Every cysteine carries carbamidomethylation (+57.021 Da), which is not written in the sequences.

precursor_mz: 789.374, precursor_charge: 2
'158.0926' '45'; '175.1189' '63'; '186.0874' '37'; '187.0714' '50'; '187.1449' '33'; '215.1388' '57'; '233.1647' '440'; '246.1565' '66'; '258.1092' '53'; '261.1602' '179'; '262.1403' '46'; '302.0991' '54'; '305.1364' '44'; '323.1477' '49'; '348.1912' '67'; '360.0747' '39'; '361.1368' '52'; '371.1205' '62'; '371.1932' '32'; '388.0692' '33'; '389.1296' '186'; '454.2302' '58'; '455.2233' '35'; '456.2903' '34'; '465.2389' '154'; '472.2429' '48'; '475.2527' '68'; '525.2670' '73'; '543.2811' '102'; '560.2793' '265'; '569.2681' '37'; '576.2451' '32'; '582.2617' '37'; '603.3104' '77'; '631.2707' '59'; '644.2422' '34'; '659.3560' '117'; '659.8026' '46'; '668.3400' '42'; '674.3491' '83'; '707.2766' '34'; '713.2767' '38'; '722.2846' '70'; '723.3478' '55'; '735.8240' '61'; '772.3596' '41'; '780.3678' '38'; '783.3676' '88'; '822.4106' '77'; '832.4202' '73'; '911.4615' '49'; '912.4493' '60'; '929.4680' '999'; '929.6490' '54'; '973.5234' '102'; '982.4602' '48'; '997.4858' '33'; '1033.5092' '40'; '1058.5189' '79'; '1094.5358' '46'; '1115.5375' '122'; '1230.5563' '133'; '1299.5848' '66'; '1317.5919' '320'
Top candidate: FLSDGQ(deam)PGTAQNVDK (0.99)
Modifications: deamidation on Q6 | Chemical formula: C67H104N18O26 | Calculated mass: 1576.7369 Da | Matched intensity: 60% | Stretches of unproven order: F1-L2, G8-T9, N12-V13, D14-K15
Peaks accounted for: 187.0714 internal-GQ(deam), 233.1647 a_2, 261.1602 b_2, 262.1403 y_2, 302.0991 internal-DGQ(deam), 348.1912 b_3, 389.1296 internal-SDGQ(deam), 455.2233 internal-PGTAQ, 465.2389 y_9²⁺, 475.2527 y_4, 569.2681 internal-PGTAQN, 603.3104 y_5, 631.2707 b_6-H2O, 674.3491 y_6, 780.3678 parent-H2O²⁺, 832.4202 y_8, 911.4615 y_9-H2O, 912.4493 y_9-NH3, 929.4680 y_9, 1058.5189 y_10, 1115.5375 y_11, 1230.5563 y_12, 1299.5848 b_13-NH3, 1317.5919 y_13

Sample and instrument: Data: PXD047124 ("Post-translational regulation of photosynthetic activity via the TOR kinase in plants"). The sample was obtained from Nicotiana benthamiana. The study asks how TOR kinase regulates the chloroplast ppGpp synthase RSH3. Proteomic runs in Nicotiana benthamiana leaves test proximity labelling of proteins by TurboID-LST8 against a TurboID-YFP control (with or without co-expressed RSH3-GFP, 30 min or 2 h biotin). They also map phosphosites on immunoprecipitated RSH3 N-terminal region-GFP after TOR inhibition with AZD-8055 or a mock control. The sample: material: leaf; treatment: biotin labelling; time: 30 min; extract: streptavidin enrichment of biotinylated proteins. Protease: trypsin. These are HCD spectra acquired on Q Exactive.